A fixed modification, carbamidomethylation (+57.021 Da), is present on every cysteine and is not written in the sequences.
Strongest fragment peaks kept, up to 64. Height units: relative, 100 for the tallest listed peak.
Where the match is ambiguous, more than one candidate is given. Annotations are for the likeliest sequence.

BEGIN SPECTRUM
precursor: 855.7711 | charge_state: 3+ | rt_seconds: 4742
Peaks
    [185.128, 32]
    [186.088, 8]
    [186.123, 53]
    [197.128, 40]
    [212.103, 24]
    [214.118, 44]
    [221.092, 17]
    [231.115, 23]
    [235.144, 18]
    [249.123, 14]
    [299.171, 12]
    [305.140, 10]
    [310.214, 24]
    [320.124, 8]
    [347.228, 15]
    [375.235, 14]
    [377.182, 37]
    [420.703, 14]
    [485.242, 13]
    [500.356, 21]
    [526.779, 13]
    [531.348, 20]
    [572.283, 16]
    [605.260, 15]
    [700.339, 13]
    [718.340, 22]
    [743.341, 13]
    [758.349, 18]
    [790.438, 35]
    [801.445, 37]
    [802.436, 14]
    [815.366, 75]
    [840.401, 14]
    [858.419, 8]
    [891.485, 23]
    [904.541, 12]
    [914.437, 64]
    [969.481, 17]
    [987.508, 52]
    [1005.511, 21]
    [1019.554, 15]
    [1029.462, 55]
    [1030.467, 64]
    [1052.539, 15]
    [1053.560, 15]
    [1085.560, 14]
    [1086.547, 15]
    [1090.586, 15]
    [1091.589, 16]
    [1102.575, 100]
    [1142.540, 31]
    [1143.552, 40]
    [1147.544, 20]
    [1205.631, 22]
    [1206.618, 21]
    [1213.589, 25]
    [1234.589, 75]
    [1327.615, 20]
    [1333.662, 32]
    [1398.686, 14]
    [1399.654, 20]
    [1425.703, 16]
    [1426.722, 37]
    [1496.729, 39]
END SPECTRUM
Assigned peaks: 1102.575 is y11; 987.508 is y10-H2O; 790.438 is y8; 185.128 is b2; 1213.589 is y12-H2O; 891.485 is y9; 718.340 is b7; 1005.511 is y10; 531.348 is y5; 1147.544 is y22++; 969.481 is b10-H2O; 605.260 is b6; 1086.547 is b11; 347.228 is y3; 1085.560 is y11-NH3; 700.339 is b7-H2O
Top candidate: IASGEM[Oxidation]LPTAVFTEPNTGSDLASLK
Certainty: 90%
PTMs: oxidation on M6; Formula: C111H181N27O40S; Theoretical neutral mass: 2564.2680 Da; Precursor mass error: +9.1 ppm; Bond coverage: 11 of 24; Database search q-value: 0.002; Protein: Acyl-CoA dehydrogenase domain-containing protein (HYPDE_23628, N0B796); Location: 281-305; Neutral mass: 2564.291 Da; Order not shown by the fragments: I1-A2, G4-M6, P8-V11, F12-E14, G18-D20, L21-A22, S23-K25

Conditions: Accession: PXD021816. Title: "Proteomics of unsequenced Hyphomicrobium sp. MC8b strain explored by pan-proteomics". Source species: Hyphomicrobium sp. MC8b. Differential label-free shotgun proteomics of the unsequenced dichloromethane-degrading bacterium Hyphomicrobium sp. MC8b grown with dichloromethane or methanol as sole carbon source (five biological replicates each in the study), searched against a pan-proteome database of 13 Hyphomicrobium genomes. The aim was to identify proteins needed for dichloromethane degradation, notably the DcmA dehalogenase. Sample details: strain: MC8b; material: cells; medium: mineral minimal medium; time: exponential phase; genome: PRJEB40967. The sample was digested using trypsin. Instrument for these spectra: Q Exactive HF.